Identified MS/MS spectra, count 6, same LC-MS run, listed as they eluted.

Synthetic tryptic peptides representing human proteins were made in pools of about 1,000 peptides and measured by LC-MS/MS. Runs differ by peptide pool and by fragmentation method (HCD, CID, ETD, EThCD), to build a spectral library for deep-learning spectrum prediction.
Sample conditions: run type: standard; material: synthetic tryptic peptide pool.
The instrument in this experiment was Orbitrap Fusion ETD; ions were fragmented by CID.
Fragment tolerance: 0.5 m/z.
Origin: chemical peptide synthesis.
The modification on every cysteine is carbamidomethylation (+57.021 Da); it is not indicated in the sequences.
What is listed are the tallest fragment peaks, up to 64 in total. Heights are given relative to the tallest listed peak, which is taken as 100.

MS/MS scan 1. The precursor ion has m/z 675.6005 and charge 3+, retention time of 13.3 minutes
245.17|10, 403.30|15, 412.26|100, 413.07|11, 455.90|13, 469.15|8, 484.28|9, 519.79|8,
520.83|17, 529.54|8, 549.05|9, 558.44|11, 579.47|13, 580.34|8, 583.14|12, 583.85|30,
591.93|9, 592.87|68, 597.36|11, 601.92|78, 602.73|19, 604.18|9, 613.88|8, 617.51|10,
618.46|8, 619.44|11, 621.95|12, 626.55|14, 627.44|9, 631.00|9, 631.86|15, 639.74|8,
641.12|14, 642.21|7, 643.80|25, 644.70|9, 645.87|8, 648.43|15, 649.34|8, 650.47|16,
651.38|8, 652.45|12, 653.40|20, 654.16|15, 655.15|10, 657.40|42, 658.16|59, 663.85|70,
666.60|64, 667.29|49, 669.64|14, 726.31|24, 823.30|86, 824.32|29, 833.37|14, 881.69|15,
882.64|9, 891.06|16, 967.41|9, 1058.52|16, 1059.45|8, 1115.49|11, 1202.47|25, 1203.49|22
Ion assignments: 412.26 -> y7++; 823.30 -> y7; 601.92 -> b13++; 592.87 -> b13-H2O++; 667.29 -> y13++; 824.32 -> y7 M+1; 1202.47 -> b13; 726.31 -> y6; 1203.49 -> b13 M+1; 520.83 -> b11-H2O++; 1058.52 -> b11; 650.47 -> b14++; 891.06 -> b18++; 669.64 -> prec-H2O+++; 455.90 -> y8++; 1115.49 -> b12; 558.44 -> b12++; 245.17 -> y2; 484.28 -> y9++; 967.41 -> y9; 1059.45 -> b11 M+1; 469.15 -> y4; 519.79 -> y10++
Candidates:
- GSDTDSEHSAAGSPPCHSPE 90%

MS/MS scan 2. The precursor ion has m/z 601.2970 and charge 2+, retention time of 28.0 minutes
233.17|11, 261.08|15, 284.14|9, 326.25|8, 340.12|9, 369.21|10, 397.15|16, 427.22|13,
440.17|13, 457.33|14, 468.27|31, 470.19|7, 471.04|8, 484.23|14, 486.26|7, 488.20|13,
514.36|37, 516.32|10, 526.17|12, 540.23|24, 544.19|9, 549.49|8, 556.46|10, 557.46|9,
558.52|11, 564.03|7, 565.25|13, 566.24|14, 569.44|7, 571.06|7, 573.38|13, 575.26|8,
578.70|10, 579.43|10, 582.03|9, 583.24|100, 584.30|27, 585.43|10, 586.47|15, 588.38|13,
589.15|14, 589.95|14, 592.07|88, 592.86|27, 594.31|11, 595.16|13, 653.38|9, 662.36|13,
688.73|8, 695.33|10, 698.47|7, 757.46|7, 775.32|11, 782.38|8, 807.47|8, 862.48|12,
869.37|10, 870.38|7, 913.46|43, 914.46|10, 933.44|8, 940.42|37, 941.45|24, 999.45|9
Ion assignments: 592.07 -> prec-H2O++; 913.46 -> y8; 514.36 -> y9++; 540.23 -> y5; 261.08 -> a3; 457.33 -> y8++; 662.36 -> b6; 427.22 -> y4; 862.48 -> b8; 775.32 -> b7; 914.46 -> y8 M+1; 369.21 -> b4-NH3; 340.12 -> y3; 999.45 -> b9; 653.38 -> y6; 757.46 -> b7-H2O
Candidates:
- SSNPYLLSHPS 99%

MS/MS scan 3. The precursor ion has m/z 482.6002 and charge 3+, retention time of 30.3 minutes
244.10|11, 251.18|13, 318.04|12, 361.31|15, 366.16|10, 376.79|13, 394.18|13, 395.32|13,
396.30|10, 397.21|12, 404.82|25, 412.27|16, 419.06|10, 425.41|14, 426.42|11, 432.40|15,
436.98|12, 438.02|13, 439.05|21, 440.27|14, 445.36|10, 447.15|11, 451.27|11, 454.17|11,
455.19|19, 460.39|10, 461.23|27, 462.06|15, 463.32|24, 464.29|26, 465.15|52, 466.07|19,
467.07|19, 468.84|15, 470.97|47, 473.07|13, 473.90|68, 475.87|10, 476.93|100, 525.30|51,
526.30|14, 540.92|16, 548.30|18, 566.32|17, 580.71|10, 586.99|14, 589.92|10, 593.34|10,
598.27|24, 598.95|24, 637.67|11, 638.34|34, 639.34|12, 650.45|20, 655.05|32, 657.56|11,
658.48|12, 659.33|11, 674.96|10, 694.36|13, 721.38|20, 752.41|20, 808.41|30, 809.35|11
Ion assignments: 476.93 -> prec-H2O+++; 525.30 -> y4; 638.34 -> y5; 655.05 -> y11++; 808.41 -> b7; 461.23 -> b8++ or b4-H2O; 404.82 -> b7++; 598.27 -> y10++; 650.45 -> b11++; 752.41 -> y6; 548.30 -> b5-H2O; 566.32 -> b5; 412.27 -> y3; 540.92 -> y9++; 526.30 -> y4 M+1; 251.18 -> b2; 694.36 -> b6; 376.79 -> y6++; 394.18 -> y3-H2O; 639.34 -> y5 M+1; 809.35 -> b7 M+1; 366.16 -> b3
Candidates:
- HLDLSQNLLQHK 99%

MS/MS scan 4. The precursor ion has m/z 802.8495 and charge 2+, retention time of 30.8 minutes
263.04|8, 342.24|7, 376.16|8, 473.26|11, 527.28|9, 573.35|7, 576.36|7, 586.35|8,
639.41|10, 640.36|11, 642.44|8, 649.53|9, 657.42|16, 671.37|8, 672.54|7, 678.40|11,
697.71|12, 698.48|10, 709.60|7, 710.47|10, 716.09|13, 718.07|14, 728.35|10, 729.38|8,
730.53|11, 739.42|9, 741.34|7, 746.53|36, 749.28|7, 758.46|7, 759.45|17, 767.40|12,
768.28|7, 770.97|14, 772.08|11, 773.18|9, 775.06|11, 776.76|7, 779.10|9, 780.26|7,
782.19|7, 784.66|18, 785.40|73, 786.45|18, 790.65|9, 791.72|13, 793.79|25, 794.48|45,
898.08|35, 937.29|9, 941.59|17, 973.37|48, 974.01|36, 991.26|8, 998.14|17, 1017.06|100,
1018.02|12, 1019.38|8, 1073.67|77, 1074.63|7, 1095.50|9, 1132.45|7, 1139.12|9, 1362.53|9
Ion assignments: 746.53 -> y13++; 793.79 -> prec-H2O++; 657.42 -> y6; 697.71 -> y12++; 473.26 -> y4; 639.41 -> y6-H2O; 1362.53 -> b12; 586.35 -> y5; 1019.38 -> b9; 991.26 -> a9; 573.35 -> b5; 758.46 -> y7; 342.24 -> y3; 1132.45 -> b10
Candidates:
- LPCSDNCTALMVSH 99%

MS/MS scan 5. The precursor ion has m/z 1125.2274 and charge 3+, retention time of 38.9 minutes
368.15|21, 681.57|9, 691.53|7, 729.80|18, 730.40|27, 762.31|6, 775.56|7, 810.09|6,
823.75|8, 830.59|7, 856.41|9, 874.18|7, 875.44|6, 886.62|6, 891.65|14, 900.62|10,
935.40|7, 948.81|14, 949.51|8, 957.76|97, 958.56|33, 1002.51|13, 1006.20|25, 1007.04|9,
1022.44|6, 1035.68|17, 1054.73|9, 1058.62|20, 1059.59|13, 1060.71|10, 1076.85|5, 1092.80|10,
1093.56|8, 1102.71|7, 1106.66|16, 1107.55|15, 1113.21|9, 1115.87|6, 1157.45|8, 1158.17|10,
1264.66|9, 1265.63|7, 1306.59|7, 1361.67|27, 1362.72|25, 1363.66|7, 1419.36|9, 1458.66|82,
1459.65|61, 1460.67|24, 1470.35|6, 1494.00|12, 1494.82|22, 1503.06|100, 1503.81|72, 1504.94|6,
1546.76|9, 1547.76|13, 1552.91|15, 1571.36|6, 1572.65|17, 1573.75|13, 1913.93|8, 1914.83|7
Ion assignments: 1503.06 -> y27++; 957.76 -> b18++; 1458.66 -> y12; 1459.65 -> y12 M+1; 1361.67 -> y11; 368.15 -> b3; 1058.62 -> b10; 729.80 -> y12++; 1035.68 -> y28+++; 1552.91 -> y28++; 891.65 -> b17-H2O++; 1002.51 -> y27+++; 1573.75 -> y13; 1059.59 -> b10 M+1; 1158.17 -> y20++; 900.62 -> b17++; 856.41 -> b8-H2O; 1419.36 -> y25++; 681.57 -> y11++; 1264.66 -> y10; 1265.63 -> y10 M+1; 775.56 -> b15++; 1306.59 -> y23++; 762.31 -> y6; 875.44 -> y7
Candidates:
- MHVPAPKLALPGHAESYN[+0.9840]PPPEYLLSEEER picked at isotope +1 90%

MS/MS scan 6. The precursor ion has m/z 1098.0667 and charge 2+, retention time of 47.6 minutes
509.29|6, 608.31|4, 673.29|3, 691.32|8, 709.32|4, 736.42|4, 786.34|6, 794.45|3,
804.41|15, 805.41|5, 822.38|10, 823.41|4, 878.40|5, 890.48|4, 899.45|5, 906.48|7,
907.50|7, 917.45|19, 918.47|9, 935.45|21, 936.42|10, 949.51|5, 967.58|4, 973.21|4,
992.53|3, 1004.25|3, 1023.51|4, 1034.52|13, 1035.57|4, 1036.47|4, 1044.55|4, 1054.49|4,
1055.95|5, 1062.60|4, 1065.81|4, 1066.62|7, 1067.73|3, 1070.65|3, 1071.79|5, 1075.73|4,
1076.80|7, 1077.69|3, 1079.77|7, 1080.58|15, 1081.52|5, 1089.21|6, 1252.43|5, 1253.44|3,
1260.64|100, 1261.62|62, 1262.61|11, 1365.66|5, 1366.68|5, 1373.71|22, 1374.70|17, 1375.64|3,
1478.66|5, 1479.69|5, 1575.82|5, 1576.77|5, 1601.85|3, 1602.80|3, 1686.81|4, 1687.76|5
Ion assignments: 1260.64 -> y11; 1261.62 -> y11 M+1; 1373.71 -> y12; 935.45 -> b8; 917.45 -> b8-H2O; 1374.70 -> y12 M+1; 804.41 -> b7-H2O; 1034.52 -> y9; 822.38 -> b7; 936.42 -> b8 M+1; 918.47 -> b8-H2O M+1; 691.32 -> b6-H2O; 906.48 -> y8; 509.29 -> y4; 1089.21 -> prec-H2O++; 1687.76 -> b15 M+1; 805.41 -> b7-H2O M+1; 823.41 -> b7 M+1; 709.32 -> b6; 1686.81 -> b15; 736.42 -> y6; 1035.57 -> y9 M+1; 1054.49 -> y18++; 608.31 -> y5; 1602.80 -> y14 M+1; 1601.85 -> y14; 794.45 -> a7
Candidates:
- SYLTEDILPEQGLQVSFQK 99%